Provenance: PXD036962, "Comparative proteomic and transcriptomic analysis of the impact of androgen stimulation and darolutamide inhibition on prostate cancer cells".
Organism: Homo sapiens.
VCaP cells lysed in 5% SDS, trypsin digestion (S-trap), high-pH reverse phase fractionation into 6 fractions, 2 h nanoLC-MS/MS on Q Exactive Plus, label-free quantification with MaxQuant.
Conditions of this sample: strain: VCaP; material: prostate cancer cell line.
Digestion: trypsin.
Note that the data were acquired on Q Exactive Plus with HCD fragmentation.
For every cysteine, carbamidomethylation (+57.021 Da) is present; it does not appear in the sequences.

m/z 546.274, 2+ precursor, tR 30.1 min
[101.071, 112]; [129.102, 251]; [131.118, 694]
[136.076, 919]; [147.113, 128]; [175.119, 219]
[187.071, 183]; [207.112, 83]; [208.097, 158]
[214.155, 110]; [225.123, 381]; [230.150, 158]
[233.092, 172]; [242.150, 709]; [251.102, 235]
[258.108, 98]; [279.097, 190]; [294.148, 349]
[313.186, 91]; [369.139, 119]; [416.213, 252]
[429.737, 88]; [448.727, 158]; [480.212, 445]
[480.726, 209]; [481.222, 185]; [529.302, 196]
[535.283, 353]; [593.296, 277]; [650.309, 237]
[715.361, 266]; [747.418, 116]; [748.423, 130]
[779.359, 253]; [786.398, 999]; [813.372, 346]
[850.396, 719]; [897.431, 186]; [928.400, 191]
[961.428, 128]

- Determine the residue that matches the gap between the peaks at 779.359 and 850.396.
  Measured gap 71.037 versus residue mass 71.037: a match to alanine (A).

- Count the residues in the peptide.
  Length: 10 residues.

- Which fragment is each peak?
  147.113 [y1]; 294.148 [y2]; 480.212 [y4]; 593.296 [y5]; 779.359 [y7]; 850.396 [y8]; 242.150 [b2]; 313.186 [b3]; 129.102 [y1-H2O]; 230.150 [y2-CH4SO]; 416.213 [y4-CH4SO]; 715.361 [y7-CH4SO]; 786.398 [y8-CH4SO]; 961.428 [y9-NH3]; 480.726 [y9-H2O^2]; 481.222 [y9-NH3^2]; 225.123 [b2-NH3]; 928.400 [b9-NH3]; 214.155 [a2]; 258.108 [internal-AGE]; 101.071 [imm(Q)]

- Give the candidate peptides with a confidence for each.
  1) IQAGEIGEM[Oxidation]K: 99%

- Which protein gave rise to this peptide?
  Y-box-binding protein 3 (YBX3, P16989), residues 259 to 268.

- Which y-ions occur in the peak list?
  y1, y2, y4, y5, y7 and y8.